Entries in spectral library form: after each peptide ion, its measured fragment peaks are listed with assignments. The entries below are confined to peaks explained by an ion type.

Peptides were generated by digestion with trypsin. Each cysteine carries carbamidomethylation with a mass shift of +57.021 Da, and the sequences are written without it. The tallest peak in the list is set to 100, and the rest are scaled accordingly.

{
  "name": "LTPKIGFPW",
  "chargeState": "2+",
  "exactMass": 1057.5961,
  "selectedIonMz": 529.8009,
  "data": {"226.153": [3, "internal PK"], "302.152": [5, "y2"], "440.278": [65, "b4"], "449.217": [8, "y3"], "506.242": [7, "y4"], "553.364": [7, "b5"], "610.386": [100, "b6"], "945.518": [45, "y8"]}
}
Confidence: 0.85

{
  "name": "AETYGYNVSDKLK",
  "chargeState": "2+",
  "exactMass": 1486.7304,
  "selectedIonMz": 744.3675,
  "data": {"302.130": [8, "b3"], "388.290": [2, "y3"], "447.179": [4, "b4-H2O"], "503.315": [3, "y4"], "585.286": [2, "y10-NH3²⁺"], "590.347": [13, "y5"], "593.801": [6, "y10²⁺"], "635.330": [1, "y11-H2O²⁺"], "689.418": [5, "y6"], "700.341": [2, "y12-NH3²⁺"], "708.851": [4, "y12²⁺"], "799.324": [2, "b7"], "803.462": [7, "y7"], "966.525": [4, "y8"], "1023.543": [16, "y9"], "1186.613": [1, "y10"], "1187.607": [2, "y10 isotope"], "1287.648": [24, "y11"], "1487.730": [100, "precursor"]}
}
Confidence: 0.99

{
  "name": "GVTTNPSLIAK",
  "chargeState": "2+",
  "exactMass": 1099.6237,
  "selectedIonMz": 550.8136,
  "data": {"341.176": [23, "b4-H2O"], "444.314": [8, "y4"], "455.220": [5, "b5-H2O"], "531.342": [7, "y5"], "541.809": [10, "precursor-H2O²⁺"], "610.386": [8, "y6-H2O"], "628.397": [100, "y6"], "742.440": [56, "y7"], "843.494": [17, "y8"], "944.536": [33, "y9"]}
}
Confidence: 0.99

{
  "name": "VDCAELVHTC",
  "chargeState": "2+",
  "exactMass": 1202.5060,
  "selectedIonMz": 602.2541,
  "data": {"347.133": [11, "a3"], "361.116": [10, "internal CAE"], "375.124": [29, "b3"], "417.149": [87, "y3"], "446.170": [16, "b4"], "451.263": [13, "internal LVHT"], "476.140": [37, "internal DCAE"], "516.218": [51, "y4"], "575.203": [15, "b5"], "629.306": [84, "y5"], "740.338": [26, "y6-H2O"], "758.346": [94, "y6"], "811.375": [12, "y7-H2O"], "829.382": [77, "y7"], "989.412": [100, "y8"], "1104.436": [34, "y9"]}
}
Confidence: 0.99